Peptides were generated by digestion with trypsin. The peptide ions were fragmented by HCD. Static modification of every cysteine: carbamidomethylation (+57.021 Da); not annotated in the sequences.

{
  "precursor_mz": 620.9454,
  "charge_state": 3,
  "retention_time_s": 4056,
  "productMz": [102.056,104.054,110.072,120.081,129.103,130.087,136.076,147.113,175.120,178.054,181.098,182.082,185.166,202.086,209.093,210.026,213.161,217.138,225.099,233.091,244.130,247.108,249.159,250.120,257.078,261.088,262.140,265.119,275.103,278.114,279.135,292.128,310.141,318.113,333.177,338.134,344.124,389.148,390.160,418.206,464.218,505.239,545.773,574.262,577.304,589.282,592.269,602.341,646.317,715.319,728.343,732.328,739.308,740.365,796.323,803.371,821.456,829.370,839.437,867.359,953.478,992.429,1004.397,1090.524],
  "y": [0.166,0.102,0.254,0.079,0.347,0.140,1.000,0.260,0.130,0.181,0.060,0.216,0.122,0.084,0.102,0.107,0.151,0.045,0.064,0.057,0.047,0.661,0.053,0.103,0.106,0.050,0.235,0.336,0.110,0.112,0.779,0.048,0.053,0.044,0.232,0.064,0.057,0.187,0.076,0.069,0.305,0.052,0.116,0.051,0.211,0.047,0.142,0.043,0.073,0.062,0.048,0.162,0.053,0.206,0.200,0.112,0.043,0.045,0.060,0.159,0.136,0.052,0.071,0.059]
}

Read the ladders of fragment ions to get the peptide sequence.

For the precursor at m/z 620.9454 in charge state 3+, the neutral mass is 1859.814 Da.

Take water plus a proton (19.018) as the start and read the y series from the C-terminus:
y1 147.113: +128.095 = K
y2 262.140: +115.027 = D
y3 333.177: +71.037 = A
y4 464.218: +131.041 = M
y5 577.304: +113.086 = L/I
y6 740.365: +163.061 = Y
y7 839.437: +99.072 = V
y8 953.478: +114.041 = N
y9 1090.524: +137.046 = H
Taking the last y ion from MH+ leaves 770.30 = an unread stretch

Combined: <gap 770.30>HNVYLMADK. These steps give only the mass of each gap. Read L as L or I.

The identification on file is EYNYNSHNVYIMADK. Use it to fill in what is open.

The gap of 770.30 is EYNYNS, calculated 770.287.
Calculated mass 1859.815 Da; observed 1859.814 Da.

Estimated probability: 0.99
Fragment annotation: 102.06 = a(1); 104.05 = M immonium; 110.07 = H immonium; 129.10 = y(1)-18; 130.09 = y(1)-17; 136.08 = Y immonium; 147.11 = y(1); 225.10 = internal-SH; 244.13 = y(2)-18; 250.12 = internal-YN-28; 262.14 = y(2); 265.12 = a(2); 275.10 = b(2)-18; 278.11 = internal-YN; 318.11 = internal-MAD; 333.18 = y(3); 389.15 = b(3)-18; 464.22 = y(4); 545.77 = y(9)(2+); 577.30 = y(5); 589.28 = y(10)(2+); 646.32 = y(11)(2+); 740.37 = y(6); 839.44 = y(7); 953.48 = y(8); 1004.40 = b(8)-18; 1090.52 = y(9)